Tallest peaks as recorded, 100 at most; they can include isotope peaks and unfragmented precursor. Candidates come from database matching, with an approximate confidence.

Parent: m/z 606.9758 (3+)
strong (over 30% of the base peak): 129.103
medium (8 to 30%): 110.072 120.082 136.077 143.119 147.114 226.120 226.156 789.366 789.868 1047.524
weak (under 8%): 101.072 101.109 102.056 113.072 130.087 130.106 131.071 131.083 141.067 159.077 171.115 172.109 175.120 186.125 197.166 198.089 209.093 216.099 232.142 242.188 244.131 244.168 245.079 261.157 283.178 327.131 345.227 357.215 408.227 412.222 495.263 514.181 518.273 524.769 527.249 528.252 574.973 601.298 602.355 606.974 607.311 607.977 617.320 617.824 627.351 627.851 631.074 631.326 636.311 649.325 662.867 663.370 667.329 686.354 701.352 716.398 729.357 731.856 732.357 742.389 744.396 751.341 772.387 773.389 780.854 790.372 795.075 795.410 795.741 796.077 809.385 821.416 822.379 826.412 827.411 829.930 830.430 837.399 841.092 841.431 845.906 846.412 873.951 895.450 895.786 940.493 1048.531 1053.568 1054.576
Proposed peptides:
- KLN[+0.9840]ESQAPKADNNFNK [very strong, 99%]
Chemical formula: C77H123N23O28; Monoisotopic mass: 1817.8908 Da; Precursor error: +8.1 ppm; Explained intensity: 52%; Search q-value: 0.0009; Source protein: Immunoglobulin G-binding protein A (spa, P38507); Residues: 145-160
Peak assignments:
y1 147.114
y2 261.157
y2^2 131.083
y3 408.227
y5 636.311
y6 751.341
y7 822.379
y9 1047.524
y12^2 667.329
y13^2 731.856
y14^2 789.366
y15^2 845.906
b2 242.188
b3 357.215
b6 701.352
b7 772.387
b12^2 649.325
y1-H2O 129.103
y1-NH3 130.087
y2-NH3 244.131
y14-NH3^2 780.854
y15-NH3^2 837.399
a1 101.109
a7 744.396
p-NH3^3 601.298
p^3 606.974
internal PKAD 412.222
Q immonium 101.072
E immonium 102.056
F immonium 120.082
y1-H2O 13C 130.106
p^3 13C 607.311
b7 13C 773.389
y14^2 13C 789.868
y14^2 13C2 790.372
y15^2 13C 846.412
y9 13C 1048.531

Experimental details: Sample species: Homo sapiens. The sample: treatment: BRG1 immunoprecipitation; extract: chromatin-bound proteins (RIME); method: Q Exactive HF, data-dependent MS2, label-free. Proteolysis: trypsin. Fragmentation = HCD.